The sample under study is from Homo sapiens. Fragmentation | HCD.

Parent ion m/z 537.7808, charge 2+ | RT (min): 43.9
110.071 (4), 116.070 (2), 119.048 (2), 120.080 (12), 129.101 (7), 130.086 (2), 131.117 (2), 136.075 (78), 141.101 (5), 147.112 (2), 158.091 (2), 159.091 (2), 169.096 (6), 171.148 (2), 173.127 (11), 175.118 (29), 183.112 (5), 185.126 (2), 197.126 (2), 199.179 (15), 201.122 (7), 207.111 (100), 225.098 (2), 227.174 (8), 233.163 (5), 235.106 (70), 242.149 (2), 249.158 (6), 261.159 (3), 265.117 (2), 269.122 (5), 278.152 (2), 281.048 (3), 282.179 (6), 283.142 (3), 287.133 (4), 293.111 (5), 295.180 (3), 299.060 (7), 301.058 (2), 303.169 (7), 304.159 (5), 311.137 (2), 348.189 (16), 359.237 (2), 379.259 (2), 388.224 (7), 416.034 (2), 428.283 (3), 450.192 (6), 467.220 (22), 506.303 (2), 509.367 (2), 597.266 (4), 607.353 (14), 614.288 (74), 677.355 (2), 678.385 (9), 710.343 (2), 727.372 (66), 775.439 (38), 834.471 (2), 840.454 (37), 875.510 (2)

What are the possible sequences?
AYILFYQ(deam)R (confident)

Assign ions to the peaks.
* 120.080 = imm. F
* 136.075 = imm. Y
* 158.091 = y1-NH3
* 175.118 = y1
* 199.179 = internal IL-CO
* 207.111 = a2
* 227.174 = internal IL
* 233.163 = internal LF-CO
* 235.106 = b2
* 261.159 = internal LF
* 265.117 = internal YQ(deam)-CO
* 283.142 = internal FY-CO
* 287.133 = y2-NH3
* 293.111 = internal YQ(deam)
* 304.159 = y2
* 311.137 = internal FY
* 348.189 = b3
* 450.192 = y3-NH3
* 467.220 = y3
* 597.266 = y4-NH3
* 614.288 = y4
* 710.343 = y5-NH3
* 727.372 = y5
* 840.454 = y6

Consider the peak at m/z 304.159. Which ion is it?
The peak at m/z 304.159 comes from y2, that is, the last 2 residues (QR), charge 1+.

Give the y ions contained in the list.
y1, y2, y3, y4, y5 and y6.

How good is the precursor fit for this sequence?
The mass error is -7.0 ppm, as the calculated m/z is 537.7846.

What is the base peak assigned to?
The peak at m/z 207.111 belongs to a2, i.e. the first 2 residues (AY), charge 1+, minus CO.